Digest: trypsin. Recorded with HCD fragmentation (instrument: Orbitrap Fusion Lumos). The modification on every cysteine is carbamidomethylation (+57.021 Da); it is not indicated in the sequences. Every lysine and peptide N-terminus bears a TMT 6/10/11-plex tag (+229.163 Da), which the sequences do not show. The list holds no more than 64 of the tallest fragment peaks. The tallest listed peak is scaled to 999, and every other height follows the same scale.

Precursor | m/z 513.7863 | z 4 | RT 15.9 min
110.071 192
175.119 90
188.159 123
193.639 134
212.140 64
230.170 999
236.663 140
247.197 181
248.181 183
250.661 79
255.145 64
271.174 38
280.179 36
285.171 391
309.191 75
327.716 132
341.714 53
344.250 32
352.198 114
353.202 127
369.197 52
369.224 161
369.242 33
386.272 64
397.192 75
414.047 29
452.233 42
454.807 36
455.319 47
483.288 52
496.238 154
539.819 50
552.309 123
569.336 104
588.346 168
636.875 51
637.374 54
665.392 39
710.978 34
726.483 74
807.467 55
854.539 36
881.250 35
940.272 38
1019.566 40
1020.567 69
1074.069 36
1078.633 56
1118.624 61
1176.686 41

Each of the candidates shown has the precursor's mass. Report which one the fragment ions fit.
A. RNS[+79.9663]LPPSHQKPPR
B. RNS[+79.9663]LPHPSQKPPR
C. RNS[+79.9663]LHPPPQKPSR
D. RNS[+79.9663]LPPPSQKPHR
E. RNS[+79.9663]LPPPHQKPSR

Option A: RNS[+79.9663]LPPSHQKPPR.

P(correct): 99%
Peaks accounted for:
whole tag: 230.17
b3-H3PO4++: 285.17
Imm-H: 110.07
y8++: 588.35
y3: 369.22
b1++: 193.64
y3-NH3: 352.20
b3-H3PO4: 569.34
y1: 175.12
b2++: 250.66
y4: 726.48
b1: 386.27
y2-NH3: 255.15
y7: 1078.63
PSHQK internal: 807.47
y9++ iso1: 637.37
b4-H3PO4++: 341.71
b2-NH3: 483.29
y9++: 636.88
y7++: 539.82
y5: 854.54